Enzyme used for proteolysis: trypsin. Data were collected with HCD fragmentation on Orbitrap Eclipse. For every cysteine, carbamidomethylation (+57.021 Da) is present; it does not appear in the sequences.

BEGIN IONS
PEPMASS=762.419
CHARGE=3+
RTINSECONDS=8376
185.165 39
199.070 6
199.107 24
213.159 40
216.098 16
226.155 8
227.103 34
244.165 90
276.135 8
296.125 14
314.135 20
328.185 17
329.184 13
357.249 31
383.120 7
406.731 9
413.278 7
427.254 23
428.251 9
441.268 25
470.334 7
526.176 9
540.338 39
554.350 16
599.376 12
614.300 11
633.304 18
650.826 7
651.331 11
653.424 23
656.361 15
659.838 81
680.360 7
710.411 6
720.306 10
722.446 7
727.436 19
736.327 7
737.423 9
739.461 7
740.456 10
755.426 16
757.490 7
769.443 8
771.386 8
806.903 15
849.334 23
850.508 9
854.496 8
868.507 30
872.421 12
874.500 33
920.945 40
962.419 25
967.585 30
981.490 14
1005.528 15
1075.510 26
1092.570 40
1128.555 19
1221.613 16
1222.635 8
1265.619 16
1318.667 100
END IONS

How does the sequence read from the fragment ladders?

A precursor at m/z 762.419 with charge 3+ means a neutral mass of 2284.235 Da.

y series, reading in from the C-terminus, initial value water plus a proton (19.018):
y2 244.165: +225.147 = a gap that fits K + P (order open)
y3 357.249: +113.084 = L/I
y4 470.334: +113.085 = L/I
y5 599.376: +129.042 = E
y6 727.436: +128.060 = Q
y7 874.500: +147.064 = F
y9 1092.570: +218.070 = a gap that fits A + M(+15.99), or M + S (order open)
y10 1221.613: +129.043 = E
y11 1318.667: +97.054 = P
Intact peptide (MH+) less the final y ion: 966.58 = an unassigned stretch

b ladder, starting at 1.007 for a proton, read from the N-terminus:
b2 213.159: +212.152 = a gap that fits L/I + V (order open)
b4 427.254: +214.095 = a gap that fits D + V (order open)
b5 540.338: +113.084 = L/I
b6 653.424: +113.086 = L/I
b7 740.456: +87.032 = S
b8 868.507: +128.051 = Q
b9 967.585: +99.078 = V

From these steps alone: (212.152 Da)(214.095 Da)LLSQVPE(218.070 Da)FQELL(225.147 Da). I and L are not distinguished.

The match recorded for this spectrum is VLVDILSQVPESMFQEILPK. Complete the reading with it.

212.152 = VL (calculated 212.152)
214.095 = VD (calculated 214.095)
218.070 = SM (calculated 218.073)
225.147 = PK (calculated 225.148)
The whole peptide comes to 2284.239 Da, against 2284.235 measured.

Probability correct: 99%
Fragment assignments: 244.165 y2, 357.249 y3, 470.334 y4, 599.376 y5, 727.436 y6, 874.500 y7, 1092.570 y9, 1221.613 y10, 1318.667 y11, 659.838 y11²⁺, 213.159 b2, 427.254 b4, 540.338 b5, 653.424 b6, 740.456 b7, 868.507 b8, 967.585 b9, 226.155 y2-H2O, 710.411 y6-NH3, 650.826 y11-H2O²⁺, 651.331 y11-NH3²⁺, 722.446 b7-H2O, 850.508 b8-H2O, 185.165 a2, 199.107 PE-CO internal, 216.098 SQ internal, 227.103 PE internal, 276.135 FQ internal, 296.125 PES-H2O internal, 314.135 PES internal, 328.185 LVD internal, 329.184 LSQ internal, 428.251 LSQV internal, 441.268 LVDI internal, 720.306 PESMFQ internal
Probably mixed in: ESDDPMAYIHFTAEGEVTFK, charge 3, m/z 763.01; its peaks: 680.360 y6, 981.490 y9, 1128.555 y10, 1265.619 y11